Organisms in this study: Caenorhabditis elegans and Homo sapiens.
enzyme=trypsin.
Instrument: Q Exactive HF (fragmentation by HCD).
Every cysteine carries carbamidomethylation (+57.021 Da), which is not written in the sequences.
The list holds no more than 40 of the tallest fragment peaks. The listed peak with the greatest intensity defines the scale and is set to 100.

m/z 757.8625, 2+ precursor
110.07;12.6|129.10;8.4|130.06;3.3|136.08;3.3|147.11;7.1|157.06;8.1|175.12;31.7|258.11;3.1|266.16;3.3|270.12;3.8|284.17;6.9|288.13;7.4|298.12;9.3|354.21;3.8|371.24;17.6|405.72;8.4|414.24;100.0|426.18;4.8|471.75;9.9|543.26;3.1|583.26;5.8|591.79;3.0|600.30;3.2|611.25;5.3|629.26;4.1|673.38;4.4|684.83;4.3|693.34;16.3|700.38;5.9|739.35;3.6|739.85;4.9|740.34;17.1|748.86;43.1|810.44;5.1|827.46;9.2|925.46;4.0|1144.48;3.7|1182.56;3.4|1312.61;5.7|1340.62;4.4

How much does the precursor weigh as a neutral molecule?
Applying (m/z − 1.00728) × 2 yields 1513.710 Da.

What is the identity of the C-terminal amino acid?
That is arginine (R).

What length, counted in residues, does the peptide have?
Length: 11 residues.

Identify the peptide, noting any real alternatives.
EWQEDHYRPVR [99%]

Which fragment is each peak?
y6^2+ 414.24
p-H2O^2+ 748.86
y1 175.12
y3 371.24
y10^2+ 693.34
imm H 110.07
y7^2+ 471.75
b2-H2O 298.12
y6 827.46
y6-NH3^2+ 405.72
a2 288.13
y6-NH3 810.44
b3-H2O 426.18
y5-NH3 673.38
y10-NH3^2+ 684.83
y7-NH3 925.46
y3-NH3 354.21
b8 1144.48
y9-NH3 1182.56
imm Y 136.08
y9^2+ 600.30
int. QE 258.11
y9-NH3^2+ 591.79

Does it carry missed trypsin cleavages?
No.

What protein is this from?
Cytochrome b-c1 complex subunit 1, mitochondrial (ucr-1, P98080, Caenorhabditis elegans), residues 208 to 218.

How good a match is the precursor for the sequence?
Calculated m/z: 757.8604; error: +2.8 ppm.

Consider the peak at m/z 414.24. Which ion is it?
mz=414.24; ion=y6^2+; description=the last 6 residues (HYRPVR), charge 2+